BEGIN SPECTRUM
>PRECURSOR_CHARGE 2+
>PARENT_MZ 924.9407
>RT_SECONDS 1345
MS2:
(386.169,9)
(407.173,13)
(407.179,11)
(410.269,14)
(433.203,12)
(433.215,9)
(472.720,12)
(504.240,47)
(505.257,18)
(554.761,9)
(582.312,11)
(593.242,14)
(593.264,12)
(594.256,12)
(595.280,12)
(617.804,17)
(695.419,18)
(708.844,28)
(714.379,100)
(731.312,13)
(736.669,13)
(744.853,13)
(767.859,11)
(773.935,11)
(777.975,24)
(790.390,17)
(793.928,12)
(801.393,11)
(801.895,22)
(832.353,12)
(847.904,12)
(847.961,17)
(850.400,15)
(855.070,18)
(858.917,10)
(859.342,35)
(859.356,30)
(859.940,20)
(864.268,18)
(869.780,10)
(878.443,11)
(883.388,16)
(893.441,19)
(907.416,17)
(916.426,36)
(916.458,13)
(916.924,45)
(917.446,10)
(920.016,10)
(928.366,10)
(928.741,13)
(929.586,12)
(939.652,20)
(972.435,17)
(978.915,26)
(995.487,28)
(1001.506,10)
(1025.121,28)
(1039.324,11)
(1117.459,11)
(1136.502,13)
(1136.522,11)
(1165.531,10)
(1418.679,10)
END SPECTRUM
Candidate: GPDHWHELYPIAKGDN (99%)
PTMs: none; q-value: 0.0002; Organism: Mus musculus; Neutral mass: 1847.867 Da
Fragment ions: 407.17: b4, 433.20: y4, 504.24: y5, 593.24: b5, 708.84: b12 2+, 714.38: y7, 790.39: y13 2+, 801.39: b14 2+, 847.90: y14 2+, 850.40: b15-NH3 2+, 858.92: b15 2+, 859.34: b7, 916.43: p-NH3 2+, 916.92: p-NH3 2+ iso1, 972.44: b8

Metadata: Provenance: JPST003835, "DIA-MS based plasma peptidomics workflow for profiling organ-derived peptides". Material from Mus musculus was analysed. Sample details: material: liver; extract: endogenous peptide extract. The experiment did not involve protease digestion of the sample. The instrument was timsTOF HT.